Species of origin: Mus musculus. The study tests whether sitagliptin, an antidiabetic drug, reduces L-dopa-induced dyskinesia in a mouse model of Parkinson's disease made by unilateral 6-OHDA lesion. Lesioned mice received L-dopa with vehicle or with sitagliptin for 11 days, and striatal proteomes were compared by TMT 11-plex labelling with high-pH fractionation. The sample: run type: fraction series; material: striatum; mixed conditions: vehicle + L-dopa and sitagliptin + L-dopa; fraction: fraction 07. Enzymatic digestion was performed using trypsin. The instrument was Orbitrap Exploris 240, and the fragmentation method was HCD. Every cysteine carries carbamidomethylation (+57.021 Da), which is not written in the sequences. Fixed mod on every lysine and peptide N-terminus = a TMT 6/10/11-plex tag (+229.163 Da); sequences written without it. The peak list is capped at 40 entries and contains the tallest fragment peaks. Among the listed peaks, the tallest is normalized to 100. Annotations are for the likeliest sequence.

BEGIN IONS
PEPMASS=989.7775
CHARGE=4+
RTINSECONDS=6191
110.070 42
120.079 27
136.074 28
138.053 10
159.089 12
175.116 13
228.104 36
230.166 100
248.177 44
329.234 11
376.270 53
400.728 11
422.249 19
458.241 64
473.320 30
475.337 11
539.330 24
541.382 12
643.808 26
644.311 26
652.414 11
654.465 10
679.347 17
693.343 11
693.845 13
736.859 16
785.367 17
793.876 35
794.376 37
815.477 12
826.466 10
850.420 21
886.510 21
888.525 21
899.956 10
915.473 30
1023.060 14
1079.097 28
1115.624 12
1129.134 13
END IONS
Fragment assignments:
  230.166 whole tag
  458.241 b5++
  376.270 y1+
  794.376 b11++ M+1
  793.876 b11++
  915.473 b5+
  136.074 imm Y
  1079.097 y14++
  643.808 b8++
  644.311 b8++ M+1
  539.330 y2+
  850.420 b12++
  886.510 y5+
  785.367 b11-NH3++
  736.859 b10++
  693.845 b9++ M+1
  815.477 y4+
  159.089 imm W
  652.414 y3+
  693.343 b9++
  400.728 b4++
  899.956 b13++
Best match: WRVEN(+0.98)QENVSNLVIDDTELKQVAYIYK via the M+1 peak
Confidence in the match: highly likely, 90%
Other possibilities: n/a
Molecular formula: C170[13C]12H287N40[15N]3O54
Explained intensity: 63%
From protein: Adenylyl cyclase-associated protein 1 (Cap1, P40124)
Protein positions: 328-354
Species: Mus musculus